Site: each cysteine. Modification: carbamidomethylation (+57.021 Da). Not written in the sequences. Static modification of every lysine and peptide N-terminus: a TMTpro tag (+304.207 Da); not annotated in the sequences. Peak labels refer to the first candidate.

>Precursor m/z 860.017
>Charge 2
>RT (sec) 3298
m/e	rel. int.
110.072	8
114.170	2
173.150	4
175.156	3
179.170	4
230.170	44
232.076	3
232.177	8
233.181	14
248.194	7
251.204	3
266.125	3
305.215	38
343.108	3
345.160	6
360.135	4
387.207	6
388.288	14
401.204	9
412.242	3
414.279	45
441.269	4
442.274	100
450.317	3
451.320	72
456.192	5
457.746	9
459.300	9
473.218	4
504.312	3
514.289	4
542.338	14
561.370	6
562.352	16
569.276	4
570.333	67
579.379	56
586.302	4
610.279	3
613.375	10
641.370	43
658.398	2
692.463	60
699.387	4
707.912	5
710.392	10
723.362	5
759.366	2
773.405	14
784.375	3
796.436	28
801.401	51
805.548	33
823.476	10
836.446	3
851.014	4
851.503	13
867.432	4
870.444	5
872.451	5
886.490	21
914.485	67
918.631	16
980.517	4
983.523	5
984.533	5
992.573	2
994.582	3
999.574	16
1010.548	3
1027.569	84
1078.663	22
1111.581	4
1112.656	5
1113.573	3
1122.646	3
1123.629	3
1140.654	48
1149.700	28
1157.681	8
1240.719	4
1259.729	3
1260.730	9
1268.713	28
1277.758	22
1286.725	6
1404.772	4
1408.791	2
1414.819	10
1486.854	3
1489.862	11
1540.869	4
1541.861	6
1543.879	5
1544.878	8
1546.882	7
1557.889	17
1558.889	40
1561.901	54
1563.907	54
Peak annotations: immonium H (110.072) | internal-AC (232.076) | whole tag (305.215) | internal-ACL (345.160) | internal-QAC (360.135) | internal-CLL (387.207) | b4++ (401.204) | a1 (414.279) | b1 (442.274) | y1 (451.320) | b5++ (457.746) | internal-QACL (473.218) | b6++ (514.289) | a2 (542.338) | y2-H2O (561.370) | y2-NH3 (562.352) | b2 (570.333) | y2 (579.379) | a3 (613.375) | b3 (641.370) | y3 (692.463) | a4 (773.405) | b4-NH3 (784.375) | b4 (801.401) | y4 (805.548) | precursor-H2O++ (851.014) | precursor-NH3++ (851.503) | a5 (886.490) | b5 (914.485) | y5 (918.631) | a6 (999.574) | b6-NH3 (1010.548) | b6 (1027.569) | y6 (1078.663) | a7 (1112.656) | b7-H2O (1122.646) | b7-NH3 (1123.629) | b7 (1140.654) | y7 (1149.700) | a8 (1240.719) | y8-NH3 (1260.730) | b8 (1268.713) | y8 (1277.758)
Best candidate: HQACLLLQK, almost certain, 99%
Modified residues: only the fixed ones
Bond coverage: 8 of 8
Source protein: Myb-binding protein 1A (MYBBP1A, Q9BQG0)
Taxon: Homo sapiens
Measured neutral mass: 1718.019 Da
Order not shown by the fragments: none

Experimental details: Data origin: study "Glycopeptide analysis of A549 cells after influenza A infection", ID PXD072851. Sample details: organism: Homo sapiens; influenza A virus; strain: A549; material: cells; fraction: F13. Proteolytic enzyme: trypsin. The method of fragmentation was HCD.